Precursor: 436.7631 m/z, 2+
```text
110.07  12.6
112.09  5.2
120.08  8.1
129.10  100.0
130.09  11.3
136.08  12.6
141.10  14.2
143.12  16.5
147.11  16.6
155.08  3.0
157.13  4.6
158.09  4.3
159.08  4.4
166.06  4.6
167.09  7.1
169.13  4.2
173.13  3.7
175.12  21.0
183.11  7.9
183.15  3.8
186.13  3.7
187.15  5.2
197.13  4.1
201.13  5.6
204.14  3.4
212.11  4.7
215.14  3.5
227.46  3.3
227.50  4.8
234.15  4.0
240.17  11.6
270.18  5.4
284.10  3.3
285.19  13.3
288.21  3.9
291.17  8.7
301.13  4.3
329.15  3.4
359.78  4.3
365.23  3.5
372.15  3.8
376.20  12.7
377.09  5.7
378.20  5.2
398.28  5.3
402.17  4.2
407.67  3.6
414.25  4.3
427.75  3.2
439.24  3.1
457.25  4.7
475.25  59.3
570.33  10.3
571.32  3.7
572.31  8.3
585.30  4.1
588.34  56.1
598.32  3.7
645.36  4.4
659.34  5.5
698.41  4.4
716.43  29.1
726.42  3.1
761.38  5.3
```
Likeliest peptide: [Carbamidomethyl]-VKLPSGSK, 90%
Modified residues: carbamidomethylation on the N-terminus; Chemical formula: C38H69N11O12; Calculated monoisotopic mass: 871.5127 Da; Matched intensity: 53%; Backbone bonds with an ion: 7 of 7; Source protein: Large ribosomal subunit protein uL2 (RPL8, P62917); Location: 148-155; Taxon: Homo sapiens
Peak identities:
```text
110.07  12.6 [?]
112.09  5.2 [?]
120.08  8.1 [?]
129.10  100.0 [a1]
130.09  11.3 [y1-NH3]
136.08  12.6 [?]
141.10  14.2 [?]
143.12  16.5 [?]
147.11  16.6 [y1]
155.08  3.0 [?]
157.13  4.6 [?]
158.09  4.3 [?]
159.08  4.4 [?]
166.06  4.6 [?]
167.09  7.1 [?]
169.13  4.2 [?]
173.13  3.7 [?]
175.12  21.0 [?]
183.11  7.9 [?]
183.15  3.8 [?]
186.13  3.7 [?]
187.15  5.2 [?]
197.13  4.1 [?]
201.13  5.6 [?]
204.14  3.4 [?]
212.11  4.7 [?]
215.14  3.5 [?]
227.46  3.3 [?]
227.50  4.8 [?]
234.15  4.0 [y2]
240.17  11.6 [?]
270.18  5.4 [?]
284.10  3.3 [?]
285.19  13.3 [b2]
288.21  3.9 [?]
291.17  8.7 [y3]
301.13  4.3 [?]
329.15  3.4 [int(PSGS)]
359.78  4.3 [?]
365.23  3.5 [?]
372.15  3.8 [?]
376.20  12.7 [?]
377.09  5.7 [?]
378.20  5.2 [y4]
398.28  5.3 [b3]
402.17  4.2 [?]
407.67  3.6 [?]
414.25  4.3 [?]
427.75  3.2 [?]
439.24  3.1 [?]
457.25  4.7 [y5-H2O]
475.25  59.3 [y5]
570.33  10.3 [y6-H2O]
571.32  3.7 [?]
572.31  8.3 [?]
585.30  4.1 [?]
588.34  56.1 [y6]
598.32  3.7 [?]
645.36  4.4 [?]
659.34  5.5 [?]
698.41  4.4 [?]
716.43  29.1 [y7]
726.42  3.1 [b7]
761.38  5.3 [?]
```

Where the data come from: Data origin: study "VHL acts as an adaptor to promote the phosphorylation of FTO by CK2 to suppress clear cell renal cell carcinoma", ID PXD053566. The specimen is from Homo sapiens. The enzyme used for digestion was trypsin. Acquisition details: instrument Q Exactive HF, fragmentation HCD.